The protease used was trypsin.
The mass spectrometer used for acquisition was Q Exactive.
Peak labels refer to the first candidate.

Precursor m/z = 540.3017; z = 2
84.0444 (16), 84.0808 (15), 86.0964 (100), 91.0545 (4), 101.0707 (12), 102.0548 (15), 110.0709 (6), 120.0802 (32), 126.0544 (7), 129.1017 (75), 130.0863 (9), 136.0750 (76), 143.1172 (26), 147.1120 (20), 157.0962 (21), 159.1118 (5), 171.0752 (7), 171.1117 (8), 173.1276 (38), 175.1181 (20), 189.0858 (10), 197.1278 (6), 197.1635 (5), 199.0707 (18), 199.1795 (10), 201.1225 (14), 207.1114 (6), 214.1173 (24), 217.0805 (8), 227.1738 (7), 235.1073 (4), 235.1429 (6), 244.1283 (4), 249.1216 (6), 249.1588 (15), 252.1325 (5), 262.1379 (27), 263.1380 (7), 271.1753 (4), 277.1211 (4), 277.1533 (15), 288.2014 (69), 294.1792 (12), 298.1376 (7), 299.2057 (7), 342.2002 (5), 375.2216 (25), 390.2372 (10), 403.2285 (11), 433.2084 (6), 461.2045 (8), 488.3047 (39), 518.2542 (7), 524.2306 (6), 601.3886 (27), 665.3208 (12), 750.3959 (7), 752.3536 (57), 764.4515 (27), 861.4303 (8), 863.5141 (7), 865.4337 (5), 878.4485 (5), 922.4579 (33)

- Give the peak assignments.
  y1 at 147.1120, y2 at 262.1379, y3 at 375.2216, y4 at 488.3047, y5 at 601.3886, y6 at 764.4515, y7 at 863.5141, b2 at 217.0805, y1-H2O at 129.1017, y1-NH3 at 130.0863, y2-H2O at 244.1283, b2-H2O at 199.0707, b3-H2O at 298.1376, b4-H2O at 461.2045, a1 at 102.0548, a2 at 189.0858, internal LLD at 342.2002, internal YIL at 390.2372, E-H2O immonium at 84.0444, K-NH3 immonium at 84.0808, L/I immonium at 86.0964, Y immonium at 136.0750

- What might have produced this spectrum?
  ESVYILLDK (prob. 99%)

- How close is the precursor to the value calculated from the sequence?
  The calculated m/z is 540.3028, so the error is -2.0 ppm.

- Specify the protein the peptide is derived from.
  NCKAP1 (MEDL_45277, A0A8S3TV25), residues 1248 to 1256.